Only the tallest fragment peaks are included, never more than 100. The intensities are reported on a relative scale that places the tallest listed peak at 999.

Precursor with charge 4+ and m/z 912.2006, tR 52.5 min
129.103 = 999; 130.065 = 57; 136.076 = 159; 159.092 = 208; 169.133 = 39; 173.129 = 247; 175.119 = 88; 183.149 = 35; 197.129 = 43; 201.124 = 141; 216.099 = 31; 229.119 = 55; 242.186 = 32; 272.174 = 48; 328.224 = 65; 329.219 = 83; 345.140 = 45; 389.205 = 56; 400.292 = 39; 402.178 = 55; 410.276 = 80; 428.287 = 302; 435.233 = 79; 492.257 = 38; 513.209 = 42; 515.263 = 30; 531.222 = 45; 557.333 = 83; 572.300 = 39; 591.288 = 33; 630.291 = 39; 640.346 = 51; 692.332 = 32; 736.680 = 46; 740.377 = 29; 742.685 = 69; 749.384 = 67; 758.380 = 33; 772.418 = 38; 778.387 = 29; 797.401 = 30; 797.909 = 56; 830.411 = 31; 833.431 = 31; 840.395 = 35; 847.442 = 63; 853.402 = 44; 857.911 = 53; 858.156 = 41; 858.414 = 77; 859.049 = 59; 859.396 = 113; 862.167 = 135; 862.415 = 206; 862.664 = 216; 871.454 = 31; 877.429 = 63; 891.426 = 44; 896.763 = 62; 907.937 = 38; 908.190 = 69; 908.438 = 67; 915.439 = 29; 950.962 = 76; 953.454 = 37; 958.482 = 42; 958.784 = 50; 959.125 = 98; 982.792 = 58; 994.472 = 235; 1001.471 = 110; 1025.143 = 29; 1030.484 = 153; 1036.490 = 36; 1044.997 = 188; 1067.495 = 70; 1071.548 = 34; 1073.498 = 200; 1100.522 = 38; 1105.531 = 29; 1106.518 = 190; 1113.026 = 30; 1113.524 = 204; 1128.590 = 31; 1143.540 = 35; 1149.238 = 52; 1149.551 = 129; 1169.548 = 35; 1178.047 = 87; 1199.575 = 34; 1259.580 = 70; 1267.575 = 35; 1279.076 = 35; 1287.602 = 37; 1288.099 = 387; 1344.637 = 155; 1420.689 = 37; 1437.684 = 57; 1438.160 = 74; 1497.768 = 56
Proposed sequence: SLKVESGAWIGYEHTSFC(+57.02)GQQ(+0.98)FILERGEYPR 55%; or SLKVESGAWIGYEHTSFC(+57.02)GQ(+0.98)QFILERGEYPR 40%
The doubt is over which residue is modified.
What each peak is, assuming the first:
136.076 imm(Y)
159.092 imm(W)
173.129 a2+
175.119 y1+
201.124 b2+
216.099 internal SGA
229.119 internal VE
242.186 internal LK
272.174 y2+
329.219 b3+
345.140 internal ESGA
389.205 y6++
400.292 a4+
402.178 internal SGAW
410.276 b4-H2O+
428.287 b4+
435.233 y3+
531.222 internal YEHT
557.333 b5+
640.346 y10++
742.685 y18+++
772.418 b8+
797.401 y13++
797.909 y13++ 13C
859.049 y21+++
862.167 y29++++
862.415 y29++++ 13C
862.664 y29++++ 13C2
877.429 y14++
896.763 y22+++
907.937 precursor-NH3++++
908.190 precursor-NH3++++ 13C
908.438 precursor-NH3++++ 13C2
950.962 y15++
958.784 y23+++
959.125 y23+++ 13C
994.472 y16++
1001.471 y25+++
1030.484 y26+++
1036.490 y17-NH3++
1044.997 y17++
1073.498 y27+++
1106.518 y28+++
1113.524 y18++
1128.590 b11+
1169.548 y19-NH3++
1178.047 y19++
1259.580 y20++
1279.076 y21-H2O++
1288.099 y21++
1344.637 y22++
1437.684 y23++

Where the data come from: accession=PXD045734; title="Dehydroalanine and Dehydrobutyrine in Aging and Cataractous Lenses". Sample origin: Homo sapiens. Digestion of the proteins employed trypsin. Acquired on Q Exactive with HCD.